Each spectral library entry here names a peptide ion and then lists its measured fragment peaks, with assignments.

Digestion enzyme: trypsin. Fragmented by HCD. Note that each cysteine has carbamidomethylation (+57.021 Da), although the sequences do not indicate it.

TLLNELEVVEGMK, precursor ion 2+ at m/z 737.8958
peak_mz 102.055, abundance 14, ann imm(E)
peak_mz 103.054, abundance 4
peak_mz 104.053, abundance 4, ann imm(M)
peak_mz 110.071, abundance 28
peak_mz 112.087, abundance 4
peak_mz 113.071, abundance 4
peak_mz 115.087, abundance 5
peak_mz 116.070, abundance 3
peak_mz 120.081, abundance 44
peak_mz 127.086, abundance 14
peak_mz 129.066, abundance 4
peak_mz 129.102, abundance 41, ann y1-H2O+
peak_mz 130.065, abundance 4
peak_mz 130.086, abundance 17, ann y1-NH3+
peak_mz 136.075, abundance 27
peak_mz 141.066, abundance 3
peak_mz 141.102, abundance 7
peak_mz 142.122, abundance 6
peak_mz 143.118, abundance 10
peak_mz 147.113, abundance 25, ann y1+
peak_mz 155.081, abundance 4
peak_mz 155.118, abundance 7
peak_mz 157.133, abundance 6
peak_mz 158.092, abundance 5
peak_mz 159.091, abundance 5
peak_mz 167.081, abundance 3
peak_mz 169.097, abundance 4
peak_mz 169.133, abundance 4
peak_mz 171.077, abundance 3
peak_mz 171.112, abundance 4
peak_mz 171.149, abundance 4
peak_mz 173.091, abundance 3
peak_mz 173.128, abundance 8
peak_mz 175.119, abundance 16
peak_mz 181.060, abundance 3
peak_mz 183.112, abundance 13
peak_mz 183.148, abundance 3
peak_mz 185.056, abundance 2
peak_mz 185.092, abundance 3
peak_mz 185.128, abundance 7
peak_mz 185.164, abundance 6
peak_mz 186.087, abundance 3
peak_mz 187.071, abundance 4
peak_mz 187.110, abundance 3
peak_mz 187.144, abundance 100, ann a2+
peak_mz 197.128, abundance 8, ann b2-H2O+
peak_mz 199.071, abundance 6
peak_mz 199.106, abundance 3
peak_mz 199.143, abundance 3
peak_mz 199.180, abundance 8
peak_mz 200.139, abundance 19
peak_mz 201.123, abundance 12
peak_mz 207.112, abundance 3
peak_mz 211.107, abundance 7
peak_mz 211.142, abundance 3
peak_mz 212.102, abundance 3
peak_mz 213.087, abundance 3
peak_mz 213.159, abundance 4
peak_mz 215.138, abundance 36, ann b2+
peak_mz 216.098, abundance 7
peak_mz 218.150, abundance 4
peak_mz 221.127, abundance 3
peak_mz 223.107, abundance 4
peak_mz 225.123, abundance 5
peak_mz 226.082, abundance 6
peak_mz 226.117, abundance 3
peak_mz 227.102, abundance 3
peak_mz 227.175, abundance 5
peak_mz 228.134, abundance 15
peak_mz 229.117, abundance 10
peak_mz 233.164, abundance 4
peak_mz 240.097, abundance 3
peak_mz 240.134, abundance 4
peak_mz 240.169, abundance 3
peak_mz 242.148, abundance 4
peak_mz 243.133, abundance 16
peak_mz 244.092, abundance 15
peak_mz 251.150, abundance 3
peak_mz 258.146, abundance 3
peak_mz 260.196, abundance 3
peak_mz 274.101, abundance 3
peak_mz 278.153, abundance 4, ann y2+
peak_mz 286.139, abundance 8, ann internal-VEG
peak_mz 312.154, abundance 4
peak_mz 335.173, abundance 14, ann y3+
peak_mz 339.166, abundance 3, ann internal-LNE-H2O
peak_mz 340.149, abundance 6
peak_mz 341.215, abundance 3, ann internal-LLN
peak_mz 342.202, abundance 4, ann internal-LEV
peak_mz 343.160, abundance 3
peak_mz 354.169, abundance 3
peak_mz 357.176, abundance 14, ann internal-LNE
peak_mz 372.177, abundance 4, ann internal-ELE
peak_mz 425.239, abundance 4, ann b4-NH3+
peak_mz 446.209, abundance 5, ann y4-H2O+
peak_mz 464.215, abundance 7, ann y4+
peak_mz 486.216, abundance 4, ann internal-NELE
peak_mz 563.285, abundance 6, ann y5+
peak_mz 662.354, abundance 4, ann y6+
peak_mz 791.393, abundance 3, ann y7+
Match confidence: confident, 99%

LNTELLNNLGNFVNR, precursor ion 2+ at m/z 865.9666
peak_mz 120.081, abundance 100, ann imm(F)
peak_mz 127.087, abundance 20
peak_mz 129.066, abundance 13
peak_mz 129.102, abundance 43
peak_mz 130.065, abundance 8
peak_mz 130.086, abundance 11
peak_mz 136.076, abundance 45
peak_mz 141.065, abundance 6
peak_mz 141.102, abundance 10
peak_mz 143.118, abundance 11
peak_mz 147.113, abundance 14
peak_mz 155.082, abundance 9
peak_mz 155.117, abundance 6
peak_mz 157.096, abundance 6
peak_mz 157.133, abundance 6
peak_mz 158.092, abundance 9, ann y1-NH3+
peak_mz 159.091, abundance 11
peak_mz 167.081, abundance 9
peak_mz 169.097, abundance 13
peak_mz 169.134, abundance 13
peak_mz 171.076, abundance 6
peak_mz 171.112, abundance 9
peak_mz 173.091, abundance 6
peak_mz 173.128, abundance 10
peak_mz 175.119, abundance 50, ann y1+
peak_mz 181.097, abundance 9
peak_mz 183.113, abundance 17
peak_mz 183.149, abundance 13
peak_mz 185.091, abundance 11
peak_mz 185.128, abundance 6
peak_mz 185.165, abundance 8
peak_mz 186.087, abundance 6
peak_mz 186.123, abundance 6
peak_mz 187.071, abundance 6
peak_mz 187.144, abundance 18
peak_mz 195.075, abundance 8
peak_mz 197.128, abundance 20
peak_mz 198.087, abundance 15
peak_mz 199.071, abundance 6
peak_mz 199.107, abundance 7
peak_mz 199.180, abundance 10
peak_mz 200.139, abundance 19, ann a2+
peak_mz 201.086, abundance 6
peak_mz 201.123, abundance 14
peak_mz 203.102, abundance 5
peak_mz 207.112, abundance 6
peak_mz 211.106, abundance 13, ann b2-NH3+
peak_mz 211.144, abundance 7
peak_mz 212.102, abundance 19
peak_mz 213.086, abundance 14
peak_mz 213.160, abundance 5
peak_mz 215.138, abundance 29
peak_mz 216.098, abundance 23
peak_mz 226.083, abundance 9
peak_mz 226.118, abundance 8
peak_mz 227.102, abundance 7
peak_mz 227.175, abundance 9
peak_mz 228.134, abundance 39, ann b2+
peak_mz 229.118, abundance 8
peak_mz 230.077, abundance 6
peak_mz 230.114, abundance 7
peak_mz 231.096, abundance 19
peak_mz 233.127, abundance 6
peak_mz 233.164, abundance 39
peak_mz 240.099, abundance 9
peak_mz 241.082, abundance 5
peak_mz 242.149, abundance 5
peak_mz 243.134, abundance 10
peak_mz 244.093, abundance 6
peak_mz 249.123, abundance 11
peak_mz 258.109, abundance 6
peak_mz 261.159, abundance 33
peak_mz 272.137, abundance 8, ann y2-NH3+
peak_mz 272.171, abundance 6
peak_mz 277.118, abundance 12
peak_mz 283.140, abundance 6
peak_mz 288.203, abundance 7
peak_mz 289.161, abundance 12, ann y2+
peak_mz 310.212, abundance 6
peak_mz 311.170, abundance 13, ann b3-H2O+
peak_mz 327.130, abundance 10, ann internal-NTE-H2O
peak_mz 329.182, abundance 11, ann b3+
peak_mz 344.198, abundance 26
peak_mz 345.140, abundance 10, ann internal-NTE
peak_mz 362.207, abundance 17
peak_mz 388.231, abundance 5, ann y3+
peak_mz 391.163, abundance 8
peak_mz 440.211, abundance 8, ann b4-H2O+
peak_mz 441.199, abundance 8, ann b4-NH3+
peak_mz 458.224, abundance 10, ann b4+
peak_mz 535.302, abundance 9, ann y4+
peak_mz 553.296, abundance 5, ann b5-H2O+
peak_mz 706.362, abundance 24, ann y6+
peak_mz 819.449, abundance 11, ann y7+
peak_mz 933.490, abundance 16, ann y8+
peak_mz 1030.507, abundance 6, ann y9-NH3+
peak_mz 1047.534, abundance 29, ann y9+
peak_mz 1160.617, abundance 27, ann y10+
peak_mz 1202.686, abundance 6
peak_mz 1273.700, abundance 11, ann y11+
Match confidence: confident, 99%